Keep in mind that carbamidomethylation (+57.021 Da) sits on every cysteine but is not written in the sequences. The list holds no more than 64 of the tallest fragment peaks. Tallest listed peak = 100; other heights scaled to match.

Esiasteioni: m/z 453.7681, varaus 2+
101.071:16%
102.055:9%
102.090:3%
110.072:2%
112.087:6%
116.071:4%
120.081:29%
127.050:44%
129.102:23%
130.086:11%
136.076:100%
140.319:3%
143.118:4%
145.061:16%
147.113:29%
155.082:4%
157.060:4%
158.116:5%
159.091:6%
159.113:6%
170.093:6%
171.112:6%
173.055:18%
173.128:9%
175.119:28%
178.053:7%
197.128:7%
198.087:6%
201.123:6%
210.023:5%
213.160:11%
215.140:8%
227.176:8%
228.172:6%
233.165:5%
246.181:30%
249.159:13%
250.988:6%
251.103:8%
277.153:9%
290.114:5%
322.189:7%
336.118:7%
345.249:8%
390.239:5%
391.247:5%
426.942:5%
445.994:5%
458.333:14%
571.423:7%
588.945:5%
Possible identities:
* GDYILVVK: fair, 75%
* GDYLLVVK: speculative, 20%
The sequence fits with Ile and with Leu.
Precursor neutral mass: 905.522 Da
Marked peaks, taking the likeliest candidate: y_1-18 at 129.102, y_1-17 at 130.086, immonium Y at 136.076, a_2 at 145.061, y_1 at 147.113, b_2 at 173.055, int LV at 213.160, int IL at 227.176, y_2-18 at 228.172, y_2 at 246.181, int YI-28 at 249.159, int YI at 277.153, b_3 at 336.118, y_3 at 345.249, int YIL at 390.239, y_4 at 458.333

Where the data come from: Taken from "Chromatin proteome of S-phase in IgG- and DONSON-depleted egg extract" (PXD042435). The sample was prepared from Xenopus laevis. Replicating chromatin from Xenopus laevis egg extract was isolated in mid S-phase to test the role of DONSON in DNA replication. Extract was immunodepleted with control IgG or DONSON antibodies, and the chromatin proteome was analysed by mass spectrometry after gel fractionation. Sample conditions: material: egg extract replicating chromatin; fraction: band 03. The peptides result from digestion with trypsin. Tandem mass spectra were obtained on Orbitrap Fusion Lumos.